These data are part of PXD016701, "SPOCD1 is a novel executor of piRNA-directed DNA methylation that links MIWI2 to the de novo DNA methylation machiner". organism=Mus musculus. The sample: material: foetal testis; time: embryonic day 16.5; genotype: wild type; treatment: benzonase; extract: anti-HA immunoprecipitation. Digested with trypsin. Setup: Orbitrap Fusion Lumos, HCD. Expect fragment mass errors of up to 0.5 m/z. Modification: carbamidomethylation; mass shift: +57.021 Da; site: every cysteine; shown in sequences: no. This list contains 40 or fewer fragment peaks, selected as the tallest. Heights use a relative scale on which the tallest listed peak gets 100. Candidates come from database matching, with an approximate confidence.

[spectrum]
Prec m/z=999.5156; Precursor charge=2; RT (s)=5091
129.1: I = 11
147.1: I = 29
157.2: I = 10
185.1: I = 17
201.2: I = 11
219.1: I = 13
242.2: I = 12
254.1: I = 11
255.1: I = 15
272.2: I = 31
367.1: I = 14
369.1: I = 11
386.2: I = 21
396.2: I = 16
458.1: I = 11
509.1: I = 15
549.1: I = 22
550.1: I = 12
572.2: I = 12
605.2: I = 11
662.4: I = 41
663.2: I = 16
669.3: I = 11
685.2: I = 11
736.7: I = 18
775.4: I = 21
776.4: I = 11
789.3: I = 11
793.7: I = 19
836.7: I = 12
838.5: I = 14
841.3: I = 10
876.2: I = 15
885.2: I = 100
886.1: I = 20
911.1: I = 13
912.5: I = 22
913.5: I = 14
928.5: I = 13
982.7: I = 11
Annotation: y(2) 272.2; y(3) 386.2; y(4) 549.1; y(5) 662.4; y(6) 775.4; y(7) 912.5; y(14)^2 836.7; y(15)^2 885.2; y(16)^2 928.5; y(1)-H2O 157.2; y(2)-H2O 254.1; y(2)-NH3 255.1; y(3)-NH3 369.1; b(5)-H2O 396.2; b(7)-H2O 669.3; y(5)+i 663.2; y(6)+i 776.4; y(7)+i 913.5
First choice: AASPSICIANTHLLYNPR (99%)
Elemental formula: C87H140N26O26S
Monoisotopic mass: 1997.0153 Da
Mass error: +0.7 ppm
Share of listed intensity explained: 56%
Cleavages seen: 9 of 17
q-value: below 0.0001
Protein match: Protein angel homolog 2 (Angel2, Q8K1C0)
Protein positions: 299-316
Stretches of unproven order: S5-T11, P17-R18